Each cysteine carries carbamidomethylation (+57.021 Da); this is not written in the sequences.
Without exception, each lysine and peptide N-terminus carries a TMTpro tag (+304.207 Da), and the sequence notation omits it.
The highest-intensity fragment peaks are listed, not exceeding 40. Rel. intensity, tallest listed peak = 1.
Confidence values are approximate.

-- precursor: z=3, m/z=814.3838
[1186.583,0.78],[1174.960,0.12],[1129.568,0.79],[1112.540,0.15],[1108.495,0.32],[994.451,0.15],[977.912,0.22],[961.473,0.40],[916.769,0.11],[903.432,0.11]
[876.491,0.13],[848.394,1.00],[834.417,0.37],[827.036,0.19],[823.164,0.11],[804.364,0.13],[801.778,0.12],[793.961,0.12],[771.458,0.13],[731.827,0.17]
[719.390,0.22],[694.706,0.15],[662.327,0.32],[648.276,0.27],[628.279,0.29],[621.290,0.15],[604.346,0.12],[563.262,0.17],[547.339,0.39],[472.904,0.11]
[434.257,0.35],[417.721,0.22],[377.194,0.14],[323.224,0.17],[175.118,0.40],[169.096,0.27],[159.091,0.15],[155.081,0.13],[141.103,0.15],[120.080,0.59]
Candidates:
#1 ELGDDCNFGPALGEVGEAMR, probability 99%
PTMs: only the fixed ones; Molecular formula: C96[13C]7H162N26[15N]2O36S2; Theoretical neutral mass: 2440.1324 Da; Precursor mass error: -1.1 ppm; Backbone bonds with an ion: 14 of 19; Protein match: Endophilin-A1 (SH3GL2, Q99962); Protein positions: 103-122; Protein's organism: Homo sapiens; Precursor neutral mass: 2440.130 Da; Order not fixed by the main ion series: G3-D4, P10-A11, G13-E14, G16-E17, A18-M19
Peak labels: 120.08 is F immonium; 141.10 is internal-PA-CO; 155.08 is internal-GP; 169.10 is internal-PA; 175.12 is y1; 377.19 is y3; 434.26 is b1; 547.34 is b2; 563.26 is y5; 662.33 is y6; 719.39 is b4; 804.36 is y15^2; 834.42 is b5; 848.39 is y8; 961.47 is y9; 994.45 is b6; 1108.50 is b7; 1112.54 is y11-NH3; 1129.57 is y11; 1186.58 is y12

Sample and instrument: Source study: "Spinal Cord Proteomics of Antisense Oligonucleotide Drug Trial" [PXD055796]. In terms of species, the sample is from Homo sapiens. Sample conditions: run type: fraction series; material: spinal cord tissue; extract: high-pH reversed-phase peptide fraction; fraction: 49. The digesting enzyme was trypsin. For these measurements the instrument was Orbitrap Astral and fragmentation was done by HCD.